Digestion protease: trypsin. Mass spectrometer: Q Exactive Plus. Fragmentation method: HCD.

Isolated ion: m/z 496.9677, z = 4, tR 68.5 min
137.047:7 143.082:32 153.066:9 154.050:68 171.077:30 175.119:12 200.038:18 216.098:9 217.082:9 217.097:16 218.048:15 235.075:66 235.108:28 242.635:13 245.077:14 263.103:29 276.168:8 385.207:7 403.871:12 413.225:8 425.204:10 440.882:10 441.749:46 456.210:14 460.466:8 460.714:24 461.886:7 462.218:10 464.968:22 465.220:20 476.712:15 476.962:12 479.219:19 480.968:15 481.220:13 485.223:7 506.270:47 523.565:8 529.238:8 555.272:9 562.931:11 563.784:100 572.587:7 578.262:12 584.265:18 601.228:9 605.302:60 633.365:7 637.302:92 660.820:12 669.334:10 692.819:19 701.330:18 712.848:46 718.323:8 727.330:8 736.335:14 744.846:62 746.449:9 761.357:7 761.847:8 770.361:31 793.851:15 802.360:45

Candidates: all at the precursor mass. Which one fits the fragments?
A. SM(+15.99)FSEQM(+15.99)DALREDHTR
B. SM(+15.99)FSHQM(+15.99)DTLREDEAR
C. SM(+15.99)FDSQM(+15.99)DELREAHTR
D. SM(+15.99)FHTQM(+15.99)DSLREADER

Choose C, SM(+15.99)FDSQM(+15.99)DELREAHTR.

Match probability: 0.99
Peak identities: 175.119 is y1 | 276.168 is y2 | 413.225 is y3 | 242.635 is y4 2+ | 385.207 is y6 2+ | 441.749 is y7 2+ | 506.270 is y8 2+ | 563.784 is y9 2+ | 637.302 is y10 2+ | 425.204 is y10 3+ | 701.330 is y11 2+ | 744.846 is y12 2+ | 802.360 is y13 2+ | 584.265 is y14 3+ | 235.075 is b2 | 555.272 is y9-NH3 2+ | 605.302 is y10-CH4SO 2+ | 669.334 is y11-CH4SO 2+ | 692.819 is y11-NH3 2+ | 712.848 is y12-CH4SO 2+ | 736.335 is y12-NH3 2+ | 770.361 is y13-CH4SO 2+ | 793.851 is y13-NH3 2+ | 171.077 is b2-CH4SO | 480.968 is p-CH4SO 4+ | 216.098 is internal SQ | 217.082 is internal DE-CO | 235.108 is internal FD-CO | 245.077 is internal DE | 263.103 is internal FD | 481.220 is p-CH4SO 4+ iso1